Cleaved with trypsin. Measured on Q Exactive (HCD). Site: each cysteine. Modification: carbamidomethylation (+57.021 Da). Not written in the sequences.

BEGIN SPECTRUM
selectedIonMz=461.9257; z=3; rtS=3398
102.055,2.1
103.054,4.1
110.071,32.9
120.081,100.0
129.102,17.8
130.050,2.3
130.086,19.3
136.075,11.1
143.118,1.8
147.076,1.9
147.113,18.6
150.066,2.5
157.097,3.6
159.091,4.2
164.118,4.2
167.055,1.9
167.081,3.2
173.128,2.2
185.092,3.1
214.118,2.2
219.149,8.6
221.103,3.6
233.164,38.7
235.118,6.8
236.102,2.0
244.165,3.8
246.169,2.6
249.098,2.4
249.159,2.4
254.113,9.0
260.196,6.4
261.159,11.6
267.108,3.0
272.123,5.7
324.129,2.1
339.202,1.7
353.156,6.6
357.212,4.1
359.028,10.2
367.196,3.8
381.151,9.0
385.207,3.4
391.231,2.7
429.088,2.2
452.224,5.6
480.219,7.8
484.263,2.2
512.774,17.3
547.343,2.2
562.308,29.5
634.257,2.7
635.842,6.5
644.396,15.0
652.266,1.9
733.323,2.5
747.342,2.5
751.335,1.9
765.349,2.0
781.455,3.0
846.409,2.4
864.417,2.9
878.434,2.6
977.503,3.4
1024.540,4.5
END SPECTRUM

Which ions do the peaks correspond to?
* 120.081 = immonium F
* 233.164 = a2
* 110.071 = immonium H
* 562.308 = y11++
* 130.086 = y1-NH3
* 147.113 = y1
* 129.102 = y1-H2O
* 512.774 = y10++
* 644.396 = y6
* 261.159 = b2
* 254.113 = int PSS-H2O
* 381.151 = int GGEH
* 235.118 = int HP
* 635.842 = y12++
* 260.196 = y2
* 272.123 = int PSS
* 1024.540 = y10
* 157.097 = int VG
* 385.207 = int PSSI
* 167.081 = int PS-H2O
* 185.092 = int PS
* 267.108 = int EH
* 781.455 = y7
* 391.231 = y7++
* 249.098 = int EH-H2O
* 547.343 = y5
* 484.263 = y9++
* 214.118 = int VGG
* 102.055 = immonium E
* 324.129 = int GEH

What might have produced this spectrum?
LFVGGEHPSSILK (confidence 0.99)

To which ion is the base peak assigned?
The signal at m/z 120.081 corresponds to immonium F, namely the immonium ion of phenylalanine.

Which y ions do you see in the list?
y1, y2, y5, y6, y7, y9, y10, y11 and y12.

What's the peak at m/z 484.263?
That peak, m/z 484.263, is y9++: the last 9 residues (GEHPSSILK), charge 2+.

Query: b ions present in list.
b2.